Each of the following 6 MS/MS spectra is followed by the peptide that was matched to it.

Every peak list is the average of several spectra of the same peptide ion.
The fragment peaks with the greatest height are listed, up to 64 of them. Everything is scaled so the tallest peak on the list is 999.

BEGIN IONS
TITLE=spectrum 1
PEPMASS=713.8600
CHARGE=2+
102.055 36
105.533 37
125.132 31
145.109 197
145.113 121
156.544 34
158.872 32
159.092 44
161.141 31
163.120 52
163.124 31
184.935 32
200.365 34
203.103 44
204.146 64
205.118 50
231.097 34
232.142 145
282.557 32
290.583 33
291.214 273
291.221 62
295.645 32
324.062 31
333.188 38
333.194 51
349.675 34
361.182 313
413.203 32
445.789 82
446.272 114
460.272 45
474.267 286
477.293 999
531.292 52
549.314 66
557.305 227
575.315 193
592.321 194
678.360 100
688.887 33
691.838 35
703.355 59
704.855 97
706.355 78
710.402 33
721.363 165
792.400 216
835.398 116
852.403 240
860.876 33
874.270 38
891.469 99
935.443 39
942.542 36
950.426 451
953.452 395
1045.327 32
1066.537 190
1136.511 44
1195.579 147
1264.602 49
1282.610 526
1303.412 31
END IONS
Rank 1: (+144.10)-SELTMEDWK(+144.10) (confidence 99%)
Order not shown by the fragments: none
Assignments: 477.293 y2, 950.426 b7, 953.452 y6, 361.182 b2, 474.267 b3, 291.214 y1, 852.403 y5, 557.305 b4-H2O, 145.109 tag ion, 592.321 y3, 575.315 b4, 1066.537 y7, 721.363 y4, 1195.579 y8, 232.142 b1, 835.398 b6, 446.272 a3, 678.360 a5, 704.855 precursor-H2O 2+, 706.355 b5, 204.146 a1, 703.355 y4-H2O, 460.272 y2-NH3, 159.092 Imm-W, 1136.511 b8, 935.443 y6-H2O, 333.188 a2, 102.055 Imm-E

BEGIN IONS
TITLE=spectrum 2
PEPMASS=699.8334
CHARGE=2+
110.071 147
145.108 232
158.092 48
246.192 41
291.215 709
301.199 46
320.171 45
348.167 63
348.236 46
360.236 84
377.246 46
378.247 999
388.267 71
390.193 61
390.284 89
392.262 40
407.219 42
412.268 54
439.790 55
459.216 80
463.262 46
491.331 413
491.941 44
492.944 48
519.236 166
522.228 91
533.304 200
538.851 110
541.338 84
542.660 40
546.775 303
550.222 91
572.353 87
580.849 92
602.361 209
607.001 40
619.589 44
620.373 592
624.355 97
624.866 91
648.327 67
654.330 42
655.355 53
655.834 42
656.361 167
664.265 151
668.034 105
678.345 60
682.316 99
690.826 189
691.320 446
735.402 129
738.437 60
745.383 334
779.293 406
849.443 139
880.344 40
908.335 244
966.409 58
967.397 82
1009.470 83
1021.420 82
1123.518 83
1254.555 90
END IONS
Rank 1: (+144.10)-MNC(+57.02)NDEISK(+144.10) (confidence 99%)
Order not shown by the fragments: none
Assignments: 378.247 y2, 291.215 y1, 620.373 y4, 691.320 precursor-NH3 2+, 491.331 y3, 779.293 b5, 908.335 b6, 145.108 tag ion, 602.361 y4-H2O, 690.826 precursor-H2O 2+, 664.265 b4, 849.443 y6, 735.402 y5, 522.228 a3, 550.222 b3, 360.236 y2-H2O, 1123.518 y8, 1009.470 y7, 1021.420 b7, 390.193 b2, 880.344 a6

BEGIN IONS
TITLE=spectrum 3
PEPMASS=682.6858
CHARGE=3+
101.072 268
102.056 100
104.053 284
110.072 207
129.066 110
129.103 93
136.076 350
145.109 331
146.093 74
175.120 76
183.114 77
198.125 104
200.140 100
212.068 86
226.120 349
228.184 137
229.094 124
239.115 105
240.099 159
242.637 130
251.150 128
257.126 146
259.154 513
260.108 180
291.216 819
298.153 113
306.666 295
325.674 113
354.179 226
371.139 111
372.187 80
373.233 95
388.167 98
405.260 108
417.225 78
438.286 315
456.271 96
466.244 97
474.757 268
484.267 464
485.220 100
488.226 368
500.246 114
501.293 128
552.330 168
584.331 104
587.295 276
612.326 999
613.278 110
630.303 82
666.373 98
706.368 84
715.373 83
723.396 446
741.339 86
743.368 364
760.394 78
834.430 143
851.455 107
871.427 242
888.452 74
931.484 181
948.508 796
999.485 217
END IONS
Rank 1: (+144.10)-NPQQMQQVPQGNNFK(+144.10) (confidence 99%)
Order not shown by the fragments: P2-Q3
Assignments: 612.326 b4, 291.216 y1, 948.508 y7, 259.154 b1, 484.267 b3, 723.396 y5, 743.368 b5, 226.120 PQ internal, 145.109 tag ion, 438.286 y2, 104.053 Imm-M, 101.072 Imm-Q, 474.757 y7 2+, 871.427 b6, 354.179 PQQ internal, 999.485 b7, 931.484 y7-NH3, 260.108 QM internal, 552.330 y3, 257.126 QQ internal, 834.430 y6-NH3, 229.094 NN internal, 613.278 PQQMQ internal, 851.455 y6, 584.331 a4, 198.125 PQ-CO internal, 485.220 PQQM internal, 388.167 QQM internal, 666.373 y4, 456.271 a3, 741.339 PQQMQQ internal, 706.368 y5-NH3, 715.373 a5

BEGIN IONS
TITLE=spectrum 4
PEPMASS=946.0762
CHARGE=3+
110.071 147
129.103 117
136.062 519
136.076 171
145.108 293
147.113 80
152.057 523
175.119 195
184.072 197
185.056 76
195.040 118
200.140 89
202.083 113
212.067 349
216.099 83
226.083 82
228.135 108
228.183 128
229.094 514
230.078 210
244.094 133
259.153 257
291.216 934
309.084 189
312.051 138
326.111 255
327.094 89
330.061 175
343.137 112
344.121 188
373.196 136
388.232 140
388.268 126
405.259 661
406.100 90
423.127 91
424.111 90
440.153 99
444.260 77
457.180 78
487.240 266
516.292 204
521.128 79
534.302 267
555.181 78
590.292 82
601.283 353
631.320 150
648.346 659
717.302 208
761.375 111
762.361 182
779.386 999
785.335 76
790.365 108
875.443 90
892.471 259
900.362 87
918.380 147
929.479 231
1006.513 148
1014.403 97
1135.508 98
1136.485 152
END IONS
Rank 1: (+144.10)-NNNNDSNNNNDNNNNNIMNENK(+144.10) (confidence 99%)
Order not shown by the fragments: D5-N15
Assignments: 779.386 y5, 291.216 y1, 405.259 y2, 648.346 y4, 229.094 NN internal, 601.283 b4, 145.108 tag ion, 534.302 y3, 487.240 b3, 892.471 y6, 259.153 b1, 230.078 ND internal, 516.292 y3-H2O, 184.072 SN-H2O internal, 344.121 NND internal, 762.361 y5-NH3, 631.320 y4-NH3, 1006.513 y7, 388.232 y2-NH3, 373.196 b2, 244.094 NE internal, 202.083 SN internal, 343.137 NNN internal, 761.375 y5-H2O, 228.135 NI internal, 1014.403 b8-NH3, 875.443 y6-NH3, 200.140 NI-CO internal, 900.362 b7-NH3, 216.099 NE-CO internal, 226.083 NE-H2O internal, 457.180 NNNN internal, 785.335 b6-H2O

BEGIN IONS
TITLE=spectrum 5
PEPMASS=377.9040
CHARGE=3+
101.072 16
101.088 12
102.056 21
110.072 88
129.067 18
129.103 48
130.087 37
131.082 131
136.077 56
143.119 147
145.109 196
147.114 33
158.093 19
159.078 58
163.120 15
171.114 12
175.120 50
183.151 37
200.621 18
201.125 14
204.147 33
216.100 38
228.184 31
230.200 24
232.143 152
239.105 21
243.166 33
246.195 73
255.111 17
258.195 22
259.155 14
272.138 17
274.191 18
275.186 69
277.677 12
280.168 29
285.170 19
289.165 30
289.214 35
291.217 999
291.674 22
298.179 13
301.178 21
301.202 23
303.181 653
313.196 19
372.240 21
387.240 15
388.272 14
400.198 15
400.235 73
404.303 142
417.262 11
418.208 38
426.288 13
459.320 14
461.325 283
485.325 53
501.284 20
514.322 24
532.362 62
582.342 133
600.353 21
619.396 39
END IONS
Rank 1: (+144.10)-SAPISAGIK(+144.10) (confidence 99%)
Order not shown by the fragments: none
Assignments: 291.217 y1, 303.181 b2, 461.325 y3, 145.109 tag ion, 232.143 b1, 143.119 GI-CO internal, 404.303 y2, 582.342 b5-H2O, 131.082 SA-CO internal, 400.235 b3, 275.186 a2, 532.362 y4, 159.078 SA internal, 619.396 y5, 216.100 SAG internal, 204.147 a1, 280.168 PIS-H2O internal, 600.353 b5, 285.170 b2-H2O, 129.067 AG internal, 274.191 y1-NH3, 101.072 AG-CO internal, 201.125 IS internal, 298.179 PIS internal, 171.114 GI internal

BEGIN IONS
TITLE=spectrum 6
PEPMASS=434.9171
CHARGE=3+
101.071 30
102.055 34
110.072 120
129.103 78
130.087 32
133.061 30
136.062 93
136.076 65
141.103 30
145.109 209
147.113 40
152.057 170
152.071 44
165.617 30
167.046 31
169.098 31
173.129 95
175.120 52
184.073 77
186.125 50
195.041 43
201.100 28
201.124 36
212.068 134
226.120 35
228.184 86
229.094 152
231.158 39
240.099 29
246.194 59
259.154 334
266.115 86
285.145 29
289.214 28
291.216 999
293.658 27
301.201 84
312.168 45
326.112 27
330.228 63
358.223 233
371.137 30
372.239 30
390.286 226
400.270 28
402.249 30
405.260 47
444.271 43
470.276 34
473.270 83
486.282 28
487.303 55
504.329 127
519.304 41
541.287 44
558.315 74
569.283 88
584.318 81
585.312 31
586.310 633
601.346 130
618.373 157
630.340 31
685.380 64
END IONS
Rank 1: (+144.10)-NVNNVNNVK(+144.10) (confidence 99%)
Order not shown by the fragments: none
Assignments: 291.216 y1, 586.310 b4, 259.154 b1, 358.223 b2, 390.286 y2, 145.109 tag ion, 618.373 y4, 229.094 NN internal, 601.346 y4-NH3, 504.329 y3, 569.283 b4-NH3, 473.270 y7 2+, 558.315 a4, 685.380 b5, 330.228 a2, 487.303 y3-NH3, 444.271 a3, 231.158 a1, 201.100 NN-CO internal

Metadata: Source species: Plasmodium falciparum. Fragmentation: HCD.